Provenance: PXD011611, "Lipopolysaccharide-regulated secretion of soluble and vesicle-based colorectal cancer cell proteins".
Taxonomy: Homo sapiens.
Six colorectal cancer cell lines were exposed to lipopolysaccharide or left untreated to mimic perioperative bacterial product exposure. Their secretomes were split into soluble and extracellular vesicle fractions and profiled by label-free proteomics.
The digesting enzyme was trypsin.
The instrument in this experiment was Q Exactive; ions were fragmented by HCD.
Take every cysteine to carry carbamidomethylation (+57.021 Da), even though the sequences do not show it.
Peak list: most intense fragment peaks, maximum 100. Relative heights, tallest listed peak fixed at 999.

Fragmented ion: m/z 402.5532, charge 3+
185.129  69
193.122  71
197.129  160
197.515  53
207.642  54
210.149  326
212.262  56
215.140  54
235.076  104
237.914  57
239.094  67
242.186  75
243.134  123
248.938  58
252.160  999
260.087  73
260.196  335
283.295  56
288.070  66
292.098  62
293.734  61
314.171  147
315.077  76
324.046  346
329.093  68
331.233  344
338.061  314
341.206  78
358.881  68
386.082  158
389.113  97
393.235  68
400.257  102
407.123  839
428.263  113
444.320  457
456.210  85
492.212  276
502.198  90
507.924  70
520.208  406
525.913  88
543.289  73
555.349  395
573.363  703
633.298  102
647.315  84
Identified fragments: y(2) +LK (260.196), y(3) +A (331.233), y(4) +L (444.320), y(5) +E (573.363), b(2) +M(ox)S (235.076), b(3) +G (292.098), b(4) +D (407.123), b(5) +L (520.208), b(6) +L (633.298), y(2)-H2O (242.186), y(5)-H2O (555.349), b(4)-H2O (389.113), b(5)-CH4SO (456.210), b(5)-H2O (502.198), a(5) (492.212), LA internal (185.129), LE-CO internal (215.140), LE internal (243.134), SGD internal (260.087), ELA internal (314.171)
Rank 1: M(ox)SGDLLELALK
Confidence: 99%
PTMs: oxidation on M1
Chemical formula: C52H92N12O18S
Theoretical neutral mass: 1204.6373 Da
Precursor mass error: +0.4 ppm
Share of listed intensity explained: 56%
Protein's organism: Homo sapiens
Precursor neutral mass: 1204.638 Da
Stretches of unproven order: M1-S2, L10-K11